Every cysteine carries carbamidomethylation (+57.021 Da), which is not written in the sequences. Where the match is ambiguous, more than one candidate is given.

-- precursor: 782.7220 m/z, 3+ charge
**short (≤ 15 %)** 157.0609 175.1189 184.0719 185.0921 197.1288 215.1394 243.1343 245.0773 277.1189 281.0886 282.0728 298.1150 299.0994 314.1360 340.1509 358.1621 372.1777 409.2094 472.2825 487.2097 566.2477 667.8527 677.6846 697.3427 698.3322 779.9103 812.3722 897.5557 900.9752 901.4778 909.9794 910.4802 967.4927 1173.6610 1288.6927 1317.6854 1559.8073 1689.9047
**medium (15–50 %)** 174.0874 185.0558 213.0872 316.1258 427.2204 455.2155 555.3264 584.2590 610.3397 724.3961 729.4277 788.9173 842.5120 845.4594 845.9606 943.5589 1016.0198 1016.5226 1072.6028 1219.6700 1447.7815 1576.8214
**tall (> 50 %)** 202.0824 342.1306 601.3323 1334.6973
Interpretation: NSNPDEIEIDFETLKPS[+27.9949]TLR (tentative, 55%); else NSNPDEIEIDFETLKPST[+27.9949]LR (doubtful, 35%)
Taxon: Homo sapiens
Peaks accounted for (first sequence): a2 at 174.0874, y1 at 175.1189, b2-H2O at 184.0719, b2-NH3 at 185.0558, internal PD-CO at 185.0921, internal TL-H2O at 197.1288, b2 at 202.0824, internal PD at 213.0872, internal TL at 215.1394, internal EI at 243.1343, internal DE at 245.0773, internal FE at 277.1189, b3-H2O at 298.1150, b3-NH3 at 299.0994, internal PS[+27.9949]T at 314.1360, b3 at 316.1258, internal DEI-H2O at 340.1509, internal PDE at 342.1306, internal DEI at 358.1621, internal EIE at 372.1777, internal PS[+27.9949]TL at 427.2204, internal PDEI at 455.2155, y8²⁺ at 472.2825, internal PDEIE at 584.2590, y5 at 601.3323, y10²⁺ at 610.3397, y11²⁺ at 667.8527, y17³⁺ at 677.6846, internal PDEIEI at 697.3427, y12²⁺ at 724.3961, y6 at 729.4277, y13-H2O²⁺ at 779.9103, y13²⁺ at 788.9173, y7 at 842.5120, y14²⁺ at 845.4594, y14²⁺ 13C at 845.9606, y15-H2O²⁺ at 900.9752, y15-H2O²⁺ 13C at 901.4778, y15²⁺ at 909.9794, y15²⁺ 13C at 910.4802, y8 at 943.5589, y16²⁺ at 967.4927, y17²⁺ at 1016.0198, y17²⁺ 13C at 1016.5226, y9 at 1072.6028, y10 at 1219.6700, y11 at 1334.6973, y12 at 1447.7815, y13-NH3 at 1559.8073, y13 at 1576.8214, y14 at 1689.9047

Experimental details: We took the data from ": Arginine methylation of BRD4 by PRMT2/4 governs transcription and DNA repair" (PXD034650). Derived from Homo sapiens. The study asks how PRMT2/4-mediated arginine methylation regulates BRD4 in transcription and DNA repair. Myc-BRD4 expressed in HEK293T cells was immunoprecipitated, gel-separated and digested to map arginine methylation sites by LC-MS/MS. Sample conditions: strain: HEK293T; material: Myc-BRD4 immunoprecipitate gel band; genotype: overexpression of Myc-BRD4. Peptides were generated by digestion with trypsin. The instrument was Orbitrap Fusion Lumos, and the fragmentation method was HCD.